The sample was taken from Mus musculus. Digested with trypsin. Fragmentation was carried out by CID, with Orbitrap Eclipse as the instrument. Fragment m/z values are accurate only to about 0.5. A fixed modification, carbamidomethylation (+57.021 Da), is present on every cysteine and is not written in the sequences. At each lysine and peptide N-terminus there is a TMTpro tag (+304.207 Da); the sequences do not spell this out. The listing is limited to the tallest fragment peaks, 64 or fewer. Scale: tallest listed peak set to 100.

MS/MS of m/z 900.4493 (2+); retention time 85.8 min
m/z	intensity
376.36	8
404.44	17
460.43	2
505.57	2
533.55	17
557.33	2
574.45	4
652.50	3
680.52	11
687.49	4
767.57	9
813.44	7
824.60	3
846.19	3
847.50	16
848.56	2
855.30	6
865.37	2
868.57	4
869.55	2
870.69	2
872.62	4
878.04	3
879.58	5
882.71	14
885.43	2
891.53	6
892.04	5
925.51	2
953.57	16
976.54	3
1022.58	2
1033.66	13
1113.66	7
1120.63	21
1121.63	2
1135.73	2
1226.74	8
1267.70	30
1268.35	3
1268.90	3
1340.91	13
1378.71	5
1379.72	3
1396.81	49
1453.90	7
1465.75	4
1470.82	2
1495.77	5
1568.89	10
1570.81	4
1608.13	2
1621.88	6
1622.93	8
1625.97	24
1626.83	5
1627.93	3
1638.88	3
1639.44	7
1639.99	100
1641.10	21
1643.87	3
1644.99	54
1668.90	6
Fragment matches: y4 460.43, y5 +N 574.45, y6 +L 687.49, y7 +C 847.50, y8 +E 976.54, y9 +G 1033.66, y10 +S 1120.63, y11 +F 1267.70, y12 +E 1396.81, b1 +V 404.44, b2 +E 533.55, b3 +F 680.52, b4 +S 767.57, b5 +G 824.60, b6 +E 953.57, b7 +C 1113.66, b8 +L 1226.74, b9 +N 1340.91, b10 +L 1453.90, b12 +GD 1625.97, y5-NH3 557.33, y12-H2O 1378.71, a1 376.36, a2 505.57, a3 652.50, prec-H2O++ 891.53, y7 M+1 848.56, y10 M+1 1121.63, b12 M+1 1626.83
First choice: VEFSGECLNLGDR
Est. probability: 99%
Also possible: nothing close
Modifications: only the fixed ones; Elemental formula: C70[13C]7H123N19[15N]2O26S; Calculated monoisotopic mass: 1798.8844 Da; Explained intensity: 50%; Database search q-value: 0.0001; Protein: Beta-crystallin B1 (Crybb1, Q9WVJ5); Location: 72-84; Organism: Mus musculus